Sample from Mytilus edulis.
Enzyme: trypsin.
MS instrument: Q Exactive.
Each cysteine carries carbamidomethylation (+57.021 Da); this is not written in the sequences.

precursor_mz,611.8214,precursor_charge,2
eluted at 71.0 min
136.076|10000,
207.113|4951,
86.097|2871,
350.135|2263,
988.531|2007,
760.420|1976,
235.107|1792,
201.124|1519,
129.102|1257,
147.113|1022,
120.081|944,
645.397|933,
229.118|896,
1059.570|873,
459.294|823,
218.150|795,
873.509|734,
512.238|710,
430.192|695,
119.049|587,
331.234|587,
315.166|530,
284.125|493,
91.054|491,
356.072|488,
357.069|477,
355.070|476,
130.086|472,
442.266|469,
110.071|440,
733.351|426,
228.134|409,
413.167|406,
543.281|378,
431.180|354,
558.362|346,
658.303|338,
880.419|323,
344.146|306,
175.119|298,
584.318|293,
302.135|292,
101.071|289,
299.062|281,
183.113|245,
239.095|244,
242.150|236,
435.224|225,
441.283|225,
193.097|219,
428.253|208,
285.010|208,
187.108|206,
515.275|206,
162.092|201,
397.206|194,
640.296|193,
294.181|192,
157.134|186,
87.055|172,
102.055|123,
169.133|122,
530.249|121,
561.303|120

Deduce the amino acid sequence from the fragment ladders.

The precursor at m/z 611.8214 with charge 2+ has a neutral mass of 1221.628 Da.

The y ions, taken from the C-terminus, build up from water plus a proton (19.018):
y1 147.113: +128.095 = K
y2 218.150: +71.037 = A
y3 331.234: +113.084 = L/I
y4 459.294: +128.060 = Q
y5 558.362: +99.068 = V
y6 645.397: +87.035 = S
y7 760.420: +115.023 = D
y8 873.509: +113.089 = L/I
y9 988.531: +115.022 = D
y10 1059.570: +71.039 = A
Interval from the last y ion to the full peptide (MH+): 163.07 = Y

b ladder from the N-terminus, baseline proton = 1.007:
b2 235.107: +234.100 = a gap (could be A + Y, or F + S, or H + P, in either order)
b3 350.135: +115.028 = D

So the match is YADIDSVQIAK, and its mass works out to 1221.624 Da. The mass differences alone cannot distinguish L from I.

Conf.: 99%
Ions assigned: 147.113 y1, 218.150 y2, 331.234 y3, 459.294 y4, 558.362 y5, 645.397 y6, 760.420 y7, 873.509 y8, 988.531 y9, 1059.570 y10, 235.107 b2, 350.135 b3, 129.102 y1-H2O, 130.086 y1-NH3, 201.124 y2-NH3, 441.283 y4-H2O, 442.266 y4-NH3, 428.253 y8-H2O^2+, 207.113 a2, 187.108 internal-SV, 228.134 internal-VQ, 229.118 internal-DI, 242.150 internal-QI, 284.125 internal-DSV-H2O, 302.135 internal-DSV, 315.166 internal-SVQ, 344.146 internal-DID, 430.192 internal-DSVQ, 431.180 internal-DIDS, 86.097 L/I immonium, 101.071 Q immonium, 136.076 Y immonium